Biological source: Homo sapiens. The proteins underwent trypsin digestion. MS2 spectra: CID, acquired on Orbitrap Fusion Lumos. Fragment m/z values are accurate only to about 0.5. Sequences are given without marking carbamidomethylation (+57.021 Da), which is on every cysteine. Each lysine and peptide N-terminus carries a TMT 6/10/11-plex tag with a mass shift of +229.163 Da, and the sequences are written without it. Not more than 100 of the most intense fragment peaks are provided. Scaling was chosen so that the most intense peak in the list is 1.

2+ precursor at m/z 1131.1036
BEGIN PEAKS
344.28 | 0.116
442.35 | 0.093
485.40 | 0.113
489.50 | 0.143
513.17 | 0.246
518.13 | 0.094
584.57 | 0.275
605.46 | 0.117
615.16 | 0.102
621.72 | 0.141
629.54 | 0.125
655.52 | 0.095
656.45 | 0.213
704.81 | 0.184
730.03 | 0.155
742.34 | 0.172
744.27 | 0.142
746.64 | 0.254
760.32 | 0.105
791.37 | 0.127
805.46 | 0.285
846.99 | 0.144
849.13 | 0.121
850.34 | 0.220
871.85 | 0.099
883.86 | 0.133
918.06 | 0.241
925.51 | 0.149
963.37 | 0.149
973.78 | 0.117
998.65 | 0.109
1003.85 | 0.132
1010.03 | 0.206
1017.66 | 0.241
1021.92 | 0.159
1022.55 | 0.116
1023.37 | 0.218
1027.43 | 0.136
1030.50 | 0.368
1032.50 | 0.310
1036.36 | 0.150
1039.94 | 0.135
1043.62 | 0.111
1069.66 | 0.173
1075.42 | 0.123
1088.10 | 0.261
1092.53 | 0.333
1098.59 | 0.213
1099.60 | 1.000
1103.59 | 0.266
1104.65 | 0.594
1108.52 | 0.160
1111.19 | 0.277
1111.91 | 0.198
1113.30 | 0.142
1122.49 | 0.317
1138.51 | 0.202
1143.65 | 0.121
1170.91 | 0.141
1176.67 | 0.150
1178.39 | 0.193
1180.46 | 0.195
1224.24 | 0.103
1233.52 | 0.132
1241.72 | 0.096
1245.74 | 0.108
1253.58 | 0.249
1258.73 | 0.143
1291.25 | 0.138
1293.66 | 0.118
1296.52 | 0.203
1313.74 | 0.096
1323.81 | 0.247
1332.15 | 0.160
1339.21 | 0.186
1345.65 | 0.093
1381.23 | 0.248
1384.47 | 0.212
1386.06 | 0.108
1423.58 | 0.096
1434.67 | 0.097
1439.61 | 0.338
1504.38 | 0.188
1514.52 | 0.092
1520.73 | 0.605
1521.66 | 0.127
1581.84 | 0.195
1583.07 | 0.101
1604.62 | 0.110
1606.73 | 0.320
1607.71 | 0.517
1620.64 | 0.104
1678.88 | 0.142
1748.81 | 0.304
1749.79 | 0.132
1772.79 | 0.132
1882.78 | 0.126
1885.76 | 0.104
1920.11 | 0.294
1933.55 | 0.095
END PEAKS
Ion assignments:
- y5, 605.46
- y7, 805.46
- y14^2, 760.32
- y15, 1606.73
- y17, 1748.81
- b2, 442.35
- b3, 513.17
- b5, 655.52
- b6, 742.34
- b11, 1241.72
- a3, 485.40
- parent-18^2, 1122.49
- y17 13C, 1749.79
ID: LVAAASPSAMLSQSLDLSDR
Reliability: 0.90
Next best: -
Chemical formula: C93[13C]4H166N25[15N]O33S
Calculated monoisotopic mass: 2260.1936 Da
Mass error: -0.4 ppm
Bonds covered: 7 of 19
Protein match: Unconventional myosin-IXb (MYO9B, Q13459)
Protein positions: 1318-1337
Precursor neutral mass: 2260.193 Da
Order taken from the database: L1-V2, P7-L11, S12-Q13, S14-L15, D16-R20